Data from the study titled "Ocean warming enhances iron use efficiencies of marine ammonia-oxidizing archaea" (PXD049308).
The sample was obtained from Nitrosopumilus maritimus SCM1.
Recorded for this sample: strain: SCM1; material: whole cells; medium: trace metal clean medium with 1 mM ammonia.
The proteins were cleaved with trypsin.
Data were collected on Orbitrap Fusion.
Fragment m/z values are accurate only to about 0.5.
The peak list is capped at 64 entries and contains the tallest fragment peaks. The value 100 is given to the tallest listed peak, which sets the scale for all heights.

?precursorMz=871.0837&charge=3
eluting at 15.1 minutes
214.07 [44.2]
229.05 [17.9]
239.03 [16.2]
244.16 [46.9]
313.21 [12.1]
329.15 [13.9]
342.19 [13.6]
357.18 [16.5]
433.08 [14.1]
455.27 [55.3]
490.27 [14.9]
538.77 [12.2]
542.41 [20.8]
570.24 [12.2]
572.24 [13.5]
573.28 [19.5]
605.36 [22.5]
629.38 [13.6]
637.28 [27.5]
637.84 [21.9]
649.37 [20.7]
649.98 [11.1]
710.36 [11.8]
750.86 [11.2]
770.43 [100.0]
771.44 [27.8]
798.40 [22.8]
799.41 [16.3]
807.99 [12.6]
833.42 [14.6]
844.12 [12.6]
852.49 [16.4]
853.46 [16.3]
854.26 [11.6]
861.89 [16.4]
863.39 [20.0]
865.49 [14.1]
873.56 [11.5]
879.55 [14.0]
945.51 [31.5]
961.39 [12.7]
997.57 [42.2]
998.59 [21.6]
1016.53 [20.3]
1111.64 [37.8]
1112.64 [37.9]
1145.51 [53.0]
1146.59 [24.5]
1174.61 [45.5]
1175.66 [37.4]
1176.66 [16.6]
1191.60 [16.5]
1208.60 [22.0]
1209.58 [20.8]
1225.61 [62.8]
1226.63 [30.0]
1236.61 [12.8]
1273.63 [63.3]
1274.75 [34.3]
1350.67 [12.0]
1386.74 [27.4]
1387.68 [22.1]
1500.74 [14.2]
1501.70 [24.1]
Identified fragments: y2 +PK 244.16 | y4 +PN 455.27 | y5 +S 542.41 | y7 +NN 770.43 | y9 +QV 997.57 | y10 +N 1111.64 | y11 +N 1225.61 | b2 +VN 214.07 | b3 +V 313.21 | b8 945.51 | b9 +A 1016.53 | b10 +E 1145.51 | b10++ 573.28 | b11 +Q 1273.63 | b11++ 637.28 | b12 +I 1386.74 | b13 +N 1500.74 | b13++ 750.86 | b14++ +N 807.99 | y8-NH3 852.49 | y11-NH3 1208.60 | b7 or y14++ 798.40 | b15-NH3++ or b15-H2O++ 863.39 | prec-H2O+++ 865.49 | y7 iso1 771.44 | y9 iso1 998.59 | b10 iso1 1146.59 | y11-NH3 iso1 1209.58 | y11 iso1 1226.63 | b11 iso1 1274.75 | b12 iso1 1387.68
Ranked matches: {"VNVSNHFM[Oxidation]AEQINNQVNNSPNPK": "high, 99%"}
PTMs: oxidation on M8; Formula: C109H171N35O38S; Calculated mass: 2610.2245 Da; Bond coverage: 13 of 22; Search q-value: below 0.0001; Taxon: Nitrosopumilus maritimus; Observed mass: 2610.229 Da; Stretches of unproven order: V1-N2, S4-M8, Q15-V16, P20-N21, P22-K23